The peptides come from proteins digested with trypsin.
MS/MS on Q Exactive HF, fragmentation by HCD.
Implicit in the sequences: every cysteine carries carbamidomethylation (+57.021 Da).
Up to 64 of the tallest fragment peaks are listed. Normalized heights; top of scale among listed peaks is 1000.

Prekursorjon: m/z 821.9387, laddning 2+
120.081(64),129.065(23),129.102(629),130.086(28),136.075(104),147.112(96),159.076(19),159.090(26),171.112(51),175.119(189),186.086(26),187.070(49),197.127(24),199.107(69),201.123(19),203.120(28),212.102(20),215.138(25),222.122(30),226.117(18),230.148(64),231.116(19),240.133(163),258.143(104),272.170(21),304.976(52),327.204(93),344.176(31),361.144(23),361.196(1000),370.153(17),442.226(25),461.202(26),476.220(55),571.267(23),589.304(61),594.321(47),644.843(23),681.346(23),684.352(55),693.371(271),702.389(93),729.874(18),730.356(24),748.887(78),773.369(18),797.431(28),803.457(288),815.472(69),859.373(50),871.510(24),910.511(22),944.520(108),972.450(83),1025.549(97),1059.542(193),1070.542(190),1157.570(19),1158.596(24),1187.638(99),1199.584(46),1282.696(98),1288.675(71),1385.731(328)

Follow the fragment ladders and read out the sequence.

Precursor m/z 821.9387, charge 2+, neutral mass 1641.863 Da.

Reading from the C-terminal end, the y series starts at water plus a proton (19.018):
y1 175.119: +156.101 = R
y2 361.196: +186.077 = W
y3 476.220: +115.024 = D
y4 589.304: +113.084 = L/I
y5 702.389: +113.085 = L/I
y6 815.472: +113.083 = L/I
y7 944.520: +129.048 = E
y8 1059.542: +115.022 = D
y9 1187.638: +128.096 = K
y10 1288.675: +101.037 = T
y11 1385.731: +97.056 = P
How far from the last y ion to MH+? 257.14 = a gap that could be E + K, or R + T

The b ladder begins at 1.007 (a proton) and is read from the N-terminus:
b2 258.143: +257.136 = a gap that could be A + W, or E + K, or R + T
b(n) 1282.696: +1024.553 = unidentified residues
What is left from the last b ion to MH+ less water: 342.16 = a gap that could be R + W

These steps get as far as [gap 257.136]PTKDELLLDWR, leaving the gaps open. Any L could be I.

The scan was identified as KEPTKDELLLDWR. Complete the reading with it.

- KE: calculated 257.138, observed 257.136
Calculated mass 1641.873 Da; observed 1641.863 Da.

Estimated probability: 99%
Peaks accounted for: 159.09 Imm-W; 171.11 int(PT-CO); 175.12 y1+; 199.11 int(PT); 230.15 a2+; 240.13 b2-H2O+; 258.14 b2+; 327.20 a3+; 344.18 y2-NH3+; 361.20 y2+; 442.23 int(PTKD); 476.22 y3+; 571.27 int(PTKDE); 589.30 y4+; 594.32 y9++; 644.84 y10++; 681.35 b6-H2O+; 684.35 int(PTKDEL); 693.37 y11++; 702.39 y5+; 748.89 y12-H2O++; 815.47 y6+; 944.52 y7+; 1059.54 y8+; 1187.64 y9+; 1282.70 b11+; 1288.68 y10+; 1385.73 y11+